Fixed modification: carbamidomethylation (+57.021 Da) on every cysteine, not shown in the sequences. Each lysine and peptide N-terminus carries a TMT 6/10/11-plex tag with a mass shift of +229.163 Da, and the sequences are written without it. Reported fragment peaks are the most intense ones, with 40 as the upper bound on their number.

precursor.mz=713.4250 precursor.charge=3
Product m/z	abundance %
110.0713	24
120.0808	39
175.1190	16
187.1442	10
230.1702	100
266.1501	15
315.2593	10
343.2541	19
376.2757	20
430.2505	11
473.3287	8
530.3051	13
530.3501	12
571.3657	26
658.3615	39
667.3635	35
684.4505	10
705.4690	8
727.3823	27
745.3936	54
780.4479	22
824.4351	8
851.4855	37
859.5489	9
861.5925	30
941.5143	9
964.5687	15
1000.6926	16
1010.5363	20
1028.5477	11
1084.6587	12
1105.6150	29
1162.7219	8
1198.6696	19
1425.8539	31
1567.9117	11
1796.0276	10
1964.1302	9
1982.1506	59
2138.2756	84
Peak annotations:
* 230.1702 = tag ion
* 315.2593 = a1
* 343.2541 = b1
* 376.2757 = y1
* 571.3657 = b3
* 684.4505 = b4
* 861.5925 = y3
* 1162.7219 = y6
* 1567.9117 = y9
* 1796.0276 = y11
* 2138.2756 = parent
Peptide call: LLDLYESVDKQK
Est. probability: 99%
PTMs: only the fixed ones
Molecular formula: C89[13C]12H167N18[15N]3O28
Error: -3.3 ppm
Matched intensity: 35%
Cleavages seen: 6 of 11
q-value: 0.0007
Organism: Homo sapiens
Order not shown by the fragments: L2-D3, Y5-E6, S7-D9, K10-Q11

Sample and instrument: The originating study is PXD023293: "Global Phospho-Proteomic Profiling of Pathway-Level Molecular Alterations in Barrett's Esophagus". The sample comes from Homo sapiens. The sample: material: esophageal biopsy; multiplexed: Barrett's esophagus, paired adjacent normal and non-Barrett's control biopsies. Protease for the digest: trypsin. The experiment used Q Exactive HF-X as its mass spectrometer. Multiply charged fragments may be listed at their singly charged m/z, since the data were charge-deconvoluted.